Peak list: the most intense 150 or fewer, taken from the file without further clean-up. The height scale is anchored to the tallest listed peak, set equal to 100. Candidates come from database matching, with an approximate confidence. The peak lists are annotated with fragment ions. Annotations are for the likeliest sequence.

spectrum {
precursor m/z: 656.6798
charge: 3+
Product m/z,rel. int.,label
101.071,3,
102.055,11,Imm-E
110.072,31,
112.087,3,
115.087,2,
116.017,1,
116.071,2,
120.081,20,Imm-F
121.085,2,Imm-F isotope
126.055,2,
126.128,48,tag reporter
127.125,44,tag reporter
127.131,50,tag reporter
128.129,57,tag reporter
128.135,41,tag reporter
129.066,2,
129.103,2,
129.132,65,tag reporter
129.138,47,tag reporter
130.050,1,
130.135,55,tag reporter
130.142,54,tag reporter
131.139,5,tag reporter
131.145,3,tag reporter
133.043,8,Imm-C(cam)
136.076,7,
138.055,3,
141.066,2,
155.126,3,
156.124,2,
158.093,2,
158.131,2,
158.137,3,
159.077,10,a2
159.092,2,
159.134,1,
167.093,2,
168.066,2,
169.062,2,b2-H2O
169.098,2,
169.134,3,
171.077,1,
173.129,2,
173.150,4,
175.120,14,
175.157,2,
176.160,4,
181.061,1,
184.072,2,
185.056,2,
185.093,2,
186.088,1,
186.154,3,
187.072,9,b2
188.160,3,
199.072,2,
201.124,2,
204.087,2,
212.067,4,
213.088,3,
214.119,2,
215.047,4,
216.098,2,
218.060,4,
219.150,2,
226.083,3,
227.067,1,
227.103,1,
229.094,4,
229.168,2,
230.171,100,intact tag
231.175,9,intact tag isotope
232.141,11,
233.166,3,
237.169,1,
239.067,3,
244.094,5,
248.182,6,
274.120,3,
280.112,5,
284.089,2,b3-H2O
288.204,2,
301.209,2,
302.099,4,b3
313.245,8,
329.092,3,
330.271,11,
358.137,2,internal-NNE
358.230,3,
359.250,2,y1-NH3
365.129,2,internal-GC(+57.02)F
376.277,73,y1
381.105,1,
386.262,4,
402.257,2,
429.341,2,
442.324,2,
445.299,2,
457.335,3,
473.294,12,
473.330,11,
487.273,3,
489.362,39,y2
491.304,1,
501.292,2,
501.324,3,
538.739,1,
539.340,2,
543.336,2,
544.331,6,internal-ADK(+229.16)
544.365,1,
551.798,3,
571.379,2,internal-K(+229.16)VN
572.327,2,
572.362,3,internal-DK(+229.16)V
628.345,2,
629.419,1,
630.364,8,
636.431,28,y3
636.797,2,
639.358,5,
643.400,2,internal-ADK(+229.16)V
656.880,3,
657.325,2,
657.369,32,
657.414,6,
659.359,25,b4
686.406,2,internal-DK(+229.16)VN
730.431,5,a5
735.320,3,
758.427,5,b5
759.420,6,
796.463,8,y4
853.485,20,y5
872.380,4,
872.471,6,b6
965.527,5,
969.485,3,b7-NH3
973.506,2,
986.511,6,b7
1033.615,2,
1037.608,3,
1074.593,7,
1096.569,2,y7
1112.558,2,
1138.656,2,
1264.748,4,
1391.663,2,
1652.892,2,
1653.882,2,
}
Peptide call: DADK(+229.16)VNNEGC(+57.02)FIK(+229.16), probability 0.99
Modified residues: a TMT 6/10/11-plex tag on K4, carbamidomethylation on C10 and a TMT 6/10/11-plex tag on K13 | Calculated mass: 1967.0188 Da | Intensity explained: 69% | Bond coverage: 11 of 12 | Protein: Tetraspanin-6 (TSPAN6, O43657) | Species: Homo sapiens

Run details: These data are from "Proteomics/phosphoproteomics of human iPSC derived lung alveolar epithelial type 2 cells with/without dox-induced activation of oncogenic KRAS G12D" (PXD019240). Sample from Homo sapiens. Experimental condition: strain: iPSC line with NKX2-1 GFP and SFTPC tdTomato reporters; material: iPSC-derived alveolar epithelial type 2 cells; genotype: doxycycline-inducible KRAS G12D in AAVS1; extract: whole proteome; tmt mix: doxycycline vs vehicle. The protease used was trypsin. Note that the instrument was Q Exactive HF-X. Charge deconvolution was applied to those fragments whose charge was readable.